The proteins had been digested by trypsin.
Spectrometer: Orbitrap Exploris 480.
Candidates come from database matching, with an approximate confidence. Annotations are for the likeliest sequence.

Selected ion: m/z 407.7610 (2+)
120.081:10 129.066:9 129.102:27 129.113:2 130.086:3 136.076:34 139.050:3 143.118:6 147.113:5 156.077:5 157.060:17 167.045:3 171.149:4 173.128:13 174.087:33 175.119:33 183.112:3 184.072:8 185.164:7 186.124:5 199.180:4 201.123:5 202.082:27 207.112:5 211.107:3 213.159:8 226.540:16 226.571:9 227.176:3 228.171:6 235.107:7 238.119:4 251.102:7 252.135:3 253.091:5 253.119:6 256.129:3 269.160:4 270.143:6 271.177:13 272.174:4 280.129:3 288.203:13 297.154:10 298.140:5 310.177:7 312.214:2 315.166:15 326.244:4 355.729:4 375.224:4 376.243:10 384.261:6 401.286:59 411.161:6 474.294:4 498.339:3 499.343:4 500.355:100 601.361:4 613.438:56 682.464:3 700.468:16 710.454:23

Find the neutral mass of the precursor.
Neutral mass: 813.507 Da; formula: (m/z − 1.00728) × 2.

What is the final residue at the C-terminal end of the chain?
Arginine (R).

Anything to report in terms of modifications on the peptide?
The answer is no.

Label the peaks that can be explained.
| m/z | ion |
|---|---|
| 175.119 | y1 |
| 288.203 | y2 |
| 401.286 | y3 |
| 500.355 | y4 |
| 613.438 | y5 |
| 700.468 | y6 |
| 202.082 | b2 |
| 315.166 | b3 |
| 271.177 | y2-NH3 |
| 384.261 | y3-NH3 |
| 682.464 | y6-H2O |
| 184.072 | b2-H2O |
| 297.154 | b3-H2O |
| 298.140 | b3-NH3 |
| 174.087 | a2 |
| 173.128 | internal-SL-CO |
| 183.112 | internal-SL-H2O |
| 185.164 | internal-LV-CO |
| 199.180 | internal-LI-CO |
| 201.123 | internal-SL |
| 213.159 | internal-LV |
| 227.176 | internal-LI |
| 326.244 | internal-LVL |
| 129.113 | imm(R) |

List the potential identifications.
NSLVLIR
Est. probability: 99%

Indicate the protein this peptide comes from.
Adenylosuccinate lyase (Ferpe_1988, H9UEU3), residues 102 to 108.

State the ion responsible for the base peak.
The peak at m/z 500.355 is the ion y4, which here means the last 4 residues (VLIR), charge 1+.

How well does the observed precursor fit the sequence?
We calculate m/z 407.7609, so the error is +0.3 ppm.

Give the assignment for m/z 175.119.
Assignment for m/z 175.119: y1, i.e. the last residue (R), charge 1+.